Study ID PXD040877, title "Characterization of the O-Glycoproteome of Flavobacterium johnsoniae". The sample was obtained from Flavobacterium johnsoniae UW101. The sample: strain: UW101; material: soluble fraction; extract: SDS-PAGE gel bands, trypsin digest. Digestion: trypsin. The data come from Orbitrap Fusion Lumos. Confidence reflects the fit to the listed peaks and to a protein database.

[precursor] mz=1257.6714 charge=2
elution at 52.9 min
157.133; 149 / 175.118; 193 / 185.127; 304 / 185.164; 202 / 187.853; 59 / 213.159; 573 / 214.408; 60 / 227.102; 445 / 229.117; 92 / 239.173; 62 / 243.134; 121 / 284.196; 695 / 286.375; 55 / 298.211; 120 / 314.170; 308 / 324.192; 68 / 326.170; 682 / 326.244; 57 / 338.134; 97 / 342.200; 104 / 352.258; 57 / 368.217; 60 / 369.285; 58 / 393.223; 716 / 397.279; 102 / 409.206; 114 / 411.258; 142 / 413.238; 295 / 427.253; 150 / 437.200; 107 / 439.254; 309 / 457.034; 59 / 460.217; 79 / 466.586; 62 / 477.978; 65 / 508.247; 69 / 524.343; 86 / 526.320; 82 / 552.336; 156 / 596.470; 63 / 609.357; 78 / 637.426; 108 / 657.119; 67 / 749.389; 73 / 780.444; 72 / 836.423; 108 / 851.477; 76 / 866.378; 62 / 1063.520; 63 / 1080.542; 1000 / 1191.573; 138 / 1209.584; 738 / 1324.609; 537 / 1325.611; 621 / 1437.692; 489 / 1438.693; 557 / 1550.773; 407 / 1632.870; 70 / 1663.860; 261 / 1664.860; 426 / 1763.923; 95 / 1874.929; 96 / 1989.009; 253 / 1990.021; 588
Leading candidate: VLALEPEVILLDEPFSQIDAFR
Conf.: 99%
Chemical formula: C117H184N26O35; Error: -5.4 ppm; Explained intensity: 86%; Bond coverage: 15 of 21; Precursor neutral mass: 2513.328 Da; Order not shown by the fragments: V1-L2, P6-V8, P14-F15, Q17-I18, A20-F21
Ions assigned:
- y1+, 175.118
- y3+, 393.223
- y4+, 508.247
- y6+, 749.389
- y7+, 836.423
- y9+, 1080.542
- y10+, 1209.584
- y11+, 1324.609
- y12+, 1437.692
- y13+, 1550.773
- y14+, 1663.860
- y17+, 1989.009
- b2+, 213.159
- b3+, 284.196
- b4+, 397.279
- b5+, 526.320
- b8+, 851.477
- y9-NH3+, 1063.520
- y10-H2O+, 1191.573
- y16-NH3+, 1874.929
- a2+, 185.164
- a4+, 369.285
- internal LA-CO, 157.133
- internal LA, 185.127
- internal EP, 227.102
- internal EV, 229.117
- internal LE, 243.134
- internal LAL, 298.211
- internal ALE, 314.170
- internal EVI-H2O, 324.192
- internal PEV, 326.170
- internal VIL, 326.244
- internal EVI, 342.200
- internal LALE, 427.253
- internal PEVI, 439.254
- internal PFSQ, 460.217
- internal PEVIL, 552.336
- y11+ M+1, 1325.611
- y12+ M+1, 1438.693
- y14+ M+1, 1664.860
- y17+ M+1, 1990.021